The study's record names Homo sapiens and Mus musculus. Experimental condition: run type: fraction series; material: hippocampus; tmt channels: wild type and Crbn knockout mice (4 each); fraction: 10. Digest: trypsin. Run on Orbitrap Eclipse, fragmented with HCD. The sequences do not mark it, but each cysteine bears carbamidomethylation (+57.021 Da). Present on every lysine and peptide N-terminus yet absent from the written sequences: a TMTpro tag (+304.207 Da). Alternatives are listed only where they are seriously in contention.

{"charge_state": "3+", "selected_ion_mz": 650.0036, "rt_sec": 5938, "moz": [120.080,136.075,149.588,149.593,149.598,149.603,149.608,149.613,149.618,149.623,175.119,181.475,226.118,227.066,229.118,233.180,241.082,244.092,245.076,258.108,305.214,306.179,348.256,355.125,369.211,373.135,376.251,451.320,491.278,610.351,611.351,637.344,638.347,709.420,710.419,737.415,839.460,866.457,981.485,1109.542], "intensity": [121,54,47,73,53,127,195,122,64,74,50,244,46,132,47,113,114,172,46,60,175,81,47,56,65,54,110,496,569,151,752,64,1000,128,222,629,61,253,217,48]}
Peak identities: 451.320 -> y1; 611.351 -> y2; 306.179 -> y2^2; 710.419 -> y3; 839.460 -> y4; 376.251 -> b1; 491.278 -> b2; 638.347 -> b3; 737.415 -> b4; 866.457 -> b5; 981.485 -> b6; 1109.542 -> b7; 348.256 -> a1; 610.351 -> a3; 709.420 -> a4; 227.066 -> int. ED-18; 229.118 -> int. VE; 244.092 -> int. DQ; 245.076 -> int. ED; 258.108 -> int. QE; 355.125 -> int. EDQ-18; 373.135 -> int. EDQ; 120.080 -> imm(F); 305.214 -> cleaved tag
Candidate peptides:
#1 ADFVEDQEVCK (confident)
Modified residues: only the fixed ones | Molecular formula: C72[13C]14H136N16[15N]4O28S | Monoisotopic mass: 1946.9905 Da | Error: -0.8 ppm | Backbone bonds with an ion: 10 of 10 | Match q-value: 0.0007 | Protein: Albumin (Alb, P07724) | Location: 331-341 | Neutral mass: 1946.989 Da | Peptide ends: one end was not made by the enzyme | Residues whose order the peaks leave open: none